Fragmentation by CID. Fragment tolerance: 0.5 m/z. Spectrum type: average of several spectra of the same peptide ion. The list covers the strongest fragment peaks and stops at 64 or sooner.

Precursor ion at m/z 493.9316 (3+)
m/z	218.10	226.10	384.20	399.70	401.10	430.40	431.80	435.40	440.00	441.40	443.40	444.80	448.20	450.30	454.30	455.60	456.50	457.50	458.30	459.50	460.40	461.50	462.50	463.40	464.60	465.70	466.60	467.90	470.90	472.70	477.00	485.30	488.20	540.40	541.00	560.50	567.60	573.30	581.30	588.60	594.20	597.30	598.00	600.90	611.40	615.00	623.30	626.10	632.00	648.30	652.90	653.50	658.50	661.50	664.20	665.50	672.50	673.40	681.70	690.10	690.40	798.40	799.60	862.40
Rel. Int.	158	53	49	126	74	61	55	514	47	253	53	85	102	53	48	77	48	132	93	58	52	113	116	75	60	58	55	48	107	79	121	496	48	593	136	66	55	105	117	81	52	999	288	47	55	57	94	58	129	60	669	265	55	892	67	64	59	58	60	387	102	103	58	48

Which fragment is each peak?
y2 at 218.10, y5 at 573.30, y7 at 798.40, y7++ at 399.70, y8++ at 435.40, y10++ at 540.40, y11++ at 597.30, y12++ at 661.50, y12+++ at 441.40, y13++ at 690.10, b4 at 401.10, b6 at 611.40, b12++ at 632.00, b12-NH3++ or b12-H2O++ at 623.30, y7 isotope at 799.60

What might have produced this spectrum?
TGQNPLAPKPEEAK
ID confidence: confident

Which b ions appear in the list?
b4, b6 and b12.

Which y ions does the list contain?
y2, y5, y7, y8, y10, y11, y12 and y13.

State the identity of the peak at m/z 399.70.
The ion at m/z 399.70 is y7++, corresponding to the last 7 residues (PKPEEAK), charge 2+.